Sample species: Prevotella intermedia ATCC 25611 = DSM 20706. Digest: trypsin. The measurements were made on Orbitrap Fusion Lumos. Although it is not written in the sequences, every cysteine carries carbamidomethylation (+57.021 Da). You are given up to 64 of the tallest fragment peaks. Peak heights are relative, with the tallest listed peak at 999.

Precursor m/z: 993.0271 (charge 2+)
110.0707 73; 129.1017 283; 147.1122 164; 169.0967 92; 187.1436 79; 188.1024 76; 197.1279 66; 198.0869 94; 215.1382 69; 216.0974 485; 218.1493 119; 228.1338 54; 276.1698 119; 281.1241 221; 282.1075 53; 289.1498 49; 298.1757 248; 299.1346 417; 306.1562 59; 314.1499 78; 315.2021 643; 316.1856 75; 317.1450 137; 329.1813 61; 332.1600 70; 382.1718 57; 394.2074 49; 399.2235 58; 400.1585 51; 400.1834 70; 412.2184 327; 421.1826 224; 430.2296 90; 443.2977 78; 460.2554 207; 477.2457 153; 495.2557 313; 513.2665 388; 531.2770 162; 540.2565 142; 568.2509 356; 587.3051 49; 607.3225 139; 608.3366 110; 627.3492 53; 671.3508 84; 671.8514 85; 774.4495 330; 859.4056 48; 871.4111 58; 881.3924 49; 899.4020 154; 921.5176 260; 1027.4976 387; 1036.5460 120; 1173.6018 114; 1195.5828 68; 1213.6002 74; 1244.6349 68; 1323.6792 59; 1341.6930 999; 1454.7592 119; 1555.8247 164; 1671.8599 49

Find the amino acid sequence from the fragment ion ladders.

The precursor sits at m/z 993.0271 with charge 2+, so the neutral mass is 1984.040 Da.

y series, read from the C-terminus, beginning at water plus a proton (19.018):
y1 147.1122: +128.0944 = K
y2 218.1493: +71.0371 = A
y3 315.2021: +97.0528 = P
y4 443.2977: +128.0956 = K
y 774.4495: +331.1518 = a stretch that the mass alone does not identify
y 921.5176: +147.0681 = F
y 1036.5460: +115.0284 = D
y 1173.6018: +137.0558 = H
y 1244.6349: +71.0331 = A
y 1341.6930: +97.0581 = P
y 1555.8247: +214.1317 = a gap (could be L/I + T, in either order)
Step from the last y ion to MH+: 429.22 = a stretch that the mass alone does not identify

Starting from a proton (1.007), the b series reads from the N-terminus:
b2 216.0974: +215.0901 = a gap (could be N + T, or Q + S, in either order)
b3 317.1450: +101.0476 = T
b4 430.2296: +113.0846 = L/I
b5 531.2770: +101.0474 = T

Given the precursor mass, the b ion at 531.2770 and the y ion at 1341.6930 break bonds that are 113.08 apart: L/I

What the steps support is (215.0901 Da)TLTLPAHDF(331.1518 Da)KPAK; they leave the rest open. I and L are not distinguished.

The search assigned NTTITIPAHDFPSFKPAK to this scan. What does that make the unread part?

NT weighs 215.091, for the gap of 215.0901.
PSF weighs 331.153, for the gap of 331.1518.
Whole peptide: calculated 1984.042 Da, measured 1984.040.

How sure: very high, 99%
Identified fragments: 110.0707 -> imm. H, 129.1017 -> y1-H2O, 147.1122 -> y1, 169.0967 -> int. PA, 187.1436 -> int. TI-CO, 188.1024 -> a2, 197.1279 -> int. TI-H2O, 198.0869 -> b2-H2O, 215.1382 -> int. TI, 216.0974 -> b2, 218.1493 -> y2, 276.1698 -> int. FK, 289.1498 -> a3, 298.1757 -> y3-NH3, 299.1346 -> b3-H2O, 306.1562 -> int. PAH, 314.1499 -> int. FPS-H2O, 315.2021 -> y3, 316.1856 -> int. TTI, 317.1450 -> b3, 332.1600 -> int. FPS, 400.1585 -> int. HDF, 412.2184 -> b4-H2O, 421.1826 -> int. PAHD, 430.2296 -> b4, 443.2977 -> y4, 460.2554 -> int. PSFK, 513.2665 -> b5-H2O, 531.2770 -> b5, 568.2509 -> int. PAHDF, 587.3051 -> y10++, 671.3508 -> y12++, 671.8514 -> y12++ M+1, 774.4495 -> y7, 921.5176 -> y8, 1036.5460 -> y9, 1173.6018 -> y10, 1244.6349 -> y11, 1323.6792 -> y12-H2O, 1341.6930 -> y12, 1555.8247 -> y14